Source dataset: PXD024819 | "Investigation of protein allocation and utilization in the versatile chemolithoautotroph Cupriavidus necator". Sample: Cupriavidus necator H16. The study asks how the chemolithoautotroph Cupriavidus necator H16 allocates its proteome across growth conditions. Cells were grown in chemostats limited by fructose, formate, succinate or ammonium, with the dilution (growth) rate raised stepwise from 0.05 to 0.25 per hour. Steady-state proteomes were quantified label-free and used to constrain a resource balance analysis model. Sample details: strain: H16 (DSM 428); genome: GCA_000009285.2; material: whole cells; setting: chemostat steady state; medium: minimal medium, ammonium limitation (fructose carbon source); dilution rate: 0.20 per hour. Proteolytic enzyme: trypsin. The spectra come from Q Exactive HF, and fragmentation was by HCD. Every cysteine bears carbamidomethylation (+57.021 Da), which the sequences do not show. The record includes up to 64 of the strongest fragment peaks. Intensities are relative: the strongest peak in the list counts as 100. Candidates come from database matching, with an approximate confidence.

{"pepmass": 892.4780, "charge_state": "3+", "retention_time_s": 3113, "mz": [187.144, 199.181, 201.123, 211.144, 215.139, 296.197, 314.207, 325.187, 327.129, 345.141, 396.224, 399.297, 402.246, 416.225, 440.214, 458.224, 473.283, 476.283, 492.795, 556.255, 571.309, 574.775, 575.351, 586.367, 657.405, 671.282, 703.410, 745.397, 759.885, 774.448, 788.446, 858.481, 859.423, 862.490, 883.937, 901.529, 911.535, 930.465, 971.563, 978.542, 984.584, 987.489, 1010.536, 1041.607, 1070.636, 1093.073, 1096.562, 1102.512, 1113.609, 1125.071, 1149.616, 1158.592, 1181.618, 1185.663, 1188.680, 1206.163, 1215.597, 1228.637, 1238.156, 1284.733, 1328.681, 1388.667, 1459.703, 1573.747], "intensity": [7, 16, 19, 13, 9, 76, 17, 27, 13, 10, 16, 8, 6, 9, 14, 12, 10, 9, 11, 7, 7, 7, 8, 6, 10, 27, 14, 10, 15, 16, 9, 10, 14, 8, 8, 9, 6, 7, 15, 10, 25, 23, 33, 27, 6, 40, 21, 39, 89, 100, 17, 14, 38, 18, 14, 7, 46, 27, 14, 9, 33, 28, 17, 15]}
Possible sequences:
1. VTLIGGDVRPSSM[Oxidation]GTFGPLAQVTLSR (0.99)
Formula: C116H195N33O37S
Monoisotopic mass: 2674.4112 Da
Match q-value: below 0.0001
Source protein: DeoR/GlpR transcriptional regulator (H16_B0320, Q0K4F4)
Residues: 141-166
Organism: Cupriavidus necator
Fragment assignments:
b_2	201.123
b_3-H2O	296.197
b_3	314.207
y_4	476.283
y_9++	492.795
y_5	575.351
y_6	703.410
y_7	774.448
b_9	911.535
y_19-CH4SO++	978.542
y_9	984.584
y_19++	1010.536
y_10	1041.607
y_22-CH4SO++	1093.073
y_21++	1096.562
y_22++	1125.071
y_23-CH4SO++	1149.616
y_23++	1181.618
y_11	1188.680
y_24-CH4SO++	1206.163
y_24++	1238.156